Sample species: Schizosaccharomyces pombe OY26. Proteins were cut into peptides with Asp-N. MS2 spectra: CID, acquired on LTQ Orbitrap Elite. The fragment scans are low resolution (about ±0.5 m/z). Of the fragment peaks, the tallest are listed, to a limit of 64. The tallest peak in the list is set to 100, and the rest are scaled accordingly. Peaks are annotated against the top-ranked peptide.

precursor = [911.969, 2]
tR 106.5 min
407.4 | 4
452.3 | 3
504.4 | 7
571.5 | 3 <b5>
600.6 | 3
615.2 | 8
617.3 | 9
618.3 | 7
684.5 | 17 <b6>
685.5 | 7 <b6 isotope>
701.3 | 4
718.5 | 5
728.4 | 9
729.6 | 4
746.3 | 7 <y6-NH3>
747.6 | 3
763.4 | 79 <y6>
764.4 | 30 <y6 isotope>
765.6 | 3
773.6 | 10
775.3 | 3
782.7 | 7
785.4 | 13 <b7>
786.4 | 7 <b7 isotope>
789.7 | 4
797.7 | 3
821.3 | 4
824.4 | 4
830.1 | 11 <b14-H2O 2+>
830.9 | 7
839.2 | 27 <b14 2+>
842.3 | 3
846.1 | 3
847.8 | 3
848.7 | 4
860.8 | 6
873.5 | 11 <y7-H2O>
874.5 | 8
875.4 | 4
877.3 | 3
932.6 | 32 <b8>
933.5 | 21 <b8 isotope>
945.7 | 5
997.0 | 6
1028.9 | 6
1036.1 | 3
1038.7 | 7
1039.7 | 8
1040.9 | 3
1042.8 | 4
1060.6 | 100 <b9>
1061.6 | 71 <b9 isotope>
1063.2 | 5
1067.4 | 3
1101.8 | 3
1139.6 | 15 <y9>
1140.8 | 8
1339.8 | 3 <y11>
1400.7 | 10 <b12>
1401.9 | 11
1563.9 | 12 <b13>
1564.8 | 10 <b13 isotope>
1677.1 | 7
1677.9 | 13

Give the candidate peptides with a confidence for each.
{"DVRISLTFQPNEYLQ": "secure, 99%"}

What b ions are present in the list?
b5, b6, b7, b8, b9, b12, b13 and b14.

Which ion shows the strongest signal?
m/z 1060.6 = b9; the first 9 residues (DVRISLTFQ), charge 1+.